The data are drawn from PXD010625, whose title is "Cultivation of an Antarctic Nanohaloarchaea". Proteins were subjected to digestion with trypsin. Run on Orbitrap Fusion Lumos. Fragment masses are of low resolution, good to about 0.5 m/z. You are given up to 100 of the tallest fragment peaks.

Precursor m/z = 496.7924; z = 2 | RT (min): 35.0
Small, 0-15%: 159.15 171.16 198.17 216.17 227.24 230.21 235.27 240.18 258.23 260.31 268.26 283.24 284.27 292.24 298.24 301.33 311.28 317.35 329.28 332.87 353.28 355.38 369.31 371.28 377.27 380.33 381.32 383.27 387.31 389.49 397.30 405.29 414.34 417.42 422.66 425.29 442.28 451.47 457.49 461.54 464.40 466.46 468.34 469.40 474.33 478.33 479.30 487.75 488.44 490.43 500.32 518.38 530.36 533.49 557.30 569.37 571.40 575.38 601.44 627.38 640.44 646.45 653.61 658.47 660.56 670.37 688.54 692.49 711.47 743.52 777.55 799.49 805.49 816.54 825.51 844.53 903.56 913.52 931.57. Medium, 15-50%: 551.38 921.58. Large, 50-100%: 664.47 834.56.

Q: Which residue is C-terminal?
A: Lysine, i.e. K.

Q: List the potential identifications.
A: ASGILSFGIK - 0.99

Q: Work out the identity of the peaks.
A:
317.35 y3 +GIK
464.40 y4 +F
551.38 y5 +S
664.47 y6 +L
777.55 y7 +I
389.49 y7^2+
834.56 y8 +G
921.58 y9 +S
159.15 b2 +AS
216.17 b3 +G
329.28 b4 +I
646.45 y6-H2O
903.56 y9-H2O
198.17 b3-H2O
658.47 b7-H2O
301.33 a4
414.34 a5

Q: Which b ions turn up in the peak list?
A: b2, b3 and b4.